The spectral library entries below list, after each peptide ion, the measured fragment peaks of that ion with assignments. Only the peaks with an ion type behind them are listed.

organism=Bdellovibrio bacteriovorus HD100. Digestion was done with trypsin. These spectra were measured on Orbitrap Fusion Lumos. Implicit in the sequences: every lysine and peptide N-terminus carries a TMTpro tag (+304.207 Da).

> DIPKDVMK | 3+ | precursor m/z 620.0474
420.2403 (1.000) [b1+]
451.3187 (0.642) [y1+]
663.4077 (0.624) [y6++]
589.3552 (0.519) [b5++]
533.3238 (0.494) [b2+]
719.9493 (0.409) [y7++]
681.4272 (0.352) [y3+]
305.2135 (0.282) [intact tag]
582.3584 (0.227) [y2+]
638.8911 (0.183) [b6++]
796.4515 (0.173) [y4+]
Probability: 99%

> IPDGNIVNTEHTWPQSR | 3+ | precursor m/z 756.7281
801.4414 (1.000) [b5+]
418.2981 (0.972) [b1+]
487.2619 (0.526) [y4+]
673.3411 (0.350) [y5+]
774.3866 (0.345) [y6+]
1255.5812 (0.335) [y10+]
911.4476 (0.299) [y7+]
914.5258 (0.245) [b6+]
687.4016 (0.175) [b4+]
390.3033 (0.165) [a1+]
384.1509 (0.160) [int(PDGN)]
630.3777 (0.149) [b3+]
110.0712 (0.139) [H immonium]
1354.6505 (0.131) [y11+]
1040.4917 (0.126) [y8+]
926.4412 (0.117) [y16++ 13C]
1141.5383 (0.110) [y9+]
447.2211 (0.099) [y7-H2O++]
470.2343 (0.097) [y4-NH3+]
1238.5605 (0.093) [y10-NH3+]
305.2150 (0.081) [intact tag]
497.2344 (0.079) [int(PDGNI)]
1013.5931 (0.074) [b7+]
925.9417 (0.066) [y16++]
751.0570 (0.062) [parent-NH3+++]
456.2274 (0.059) [y7++]
917.4355 (0.058) [y16-NH3++]
886.5312 (0.057) [a6+]
773.4467 (0.056) [a5+]
175.1187 (0.050) [y1+]
1337.6321 (0.048) [y11-NH3+]
Probability: 99%

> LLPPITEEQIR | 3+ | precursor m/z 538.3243
531.3813 (1.000) [b2+]
775.3920 (0.400) [y6+]
418.2975 (0.389) [b1+]
985.5289 (0.247) [y8+]
674.3448 (0.109) [y5+]
888.4769 (0.109) [y7+]
545.3027 (0.094) [y4+]
541.7946 (0.076) [y9++]
390.3023 (0.068) [a1+]
305.2140 (0.061) [intact tag]
503.3848 (0.041) [a2+]
416.2614 (0.039) [y3+]
175.1184 (0.034) [y1+]
493.2683 (0.032) [y8++]
967.5242 (0.024) [y8-H2O+]
231.0972 (0.023) [int(TE)]
484.2638 (0.023) [y8-H2O++]
Probability: 99%

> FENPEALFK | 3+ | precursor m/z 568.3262
695.3671 (1.000) [b3+]
598.3884 (0.450) [y2+]
451.3191 (0.391) [y1+]
581.3243 (0.214) [b2+]
227.1022 (0.156) [int(PE)]
711.4711 (0.123) [y3+]
782.5082 (0.110) [y4+]
452.2820 (0.109) [b1+]
992.4993 (0.090) [b6+]
921.4618 (0.083) [b5+]
298.1392 (0.071) [int(PEA)]
199.1074 (0.070) [int(PE-CO)]
120.0805 (0.061) [F immonium]
667.3725 (0.060) [a3+]
678.3414 (0.041) [b3-NH3+]
305.2134 (0.038) [intact tag]
553.3286 (0.024) [a2+]
424.2876 (0.021) [a1+]
299.6973 (0.017) [y2++]
677.3563 (0.016) [b3-H2O+]
1105.5885 (0.015) [b7+]
975.4731 (0.015) [b6-NH3+]
904.4346 (0.015) [b5-NH3+]
Probability: 99%